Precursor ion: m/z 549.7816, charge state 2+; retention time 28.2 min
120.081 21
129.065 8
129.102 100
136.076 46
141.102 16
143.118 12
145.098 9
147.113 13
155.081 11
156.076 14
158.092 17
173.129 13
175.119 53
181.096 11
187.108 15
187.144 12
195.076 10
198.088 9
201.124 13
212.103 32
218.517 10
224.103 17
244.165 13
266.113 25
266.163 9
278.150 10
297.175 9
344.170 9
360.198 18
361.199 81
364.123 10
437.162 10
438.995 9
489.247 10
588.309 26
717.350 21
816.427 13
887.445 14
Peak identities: y1 at 175.119 | b2 at 212.103 | y6 at 588.309 | b3-NH3 at 266.113 | y7 at 717.350 | y4 at 360.198 | y1-NH3 at 158.092 | y9 at 887.445 | y8 at 816.427 | b2-NH3 at 195.076 | y5 at 489.247
Proposed peptides: {"NPAVEVEGAGR": 0.99}
Precursor error: +1.9 ppm | Matched intensity: 32% | Bond coverage: 7 of 10 | Observed mass: 1097.549 Da

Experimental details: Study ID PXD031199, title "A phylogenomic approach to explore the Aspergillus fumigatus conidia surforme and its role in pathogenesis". Conditions of this sample: material: conidial surface peptides (trypsin shaving); medium: potato dextrose agar. The protein sample was treated with trypsin for digestion. The mass spectrometer used for acquisition was Q Exactive HF.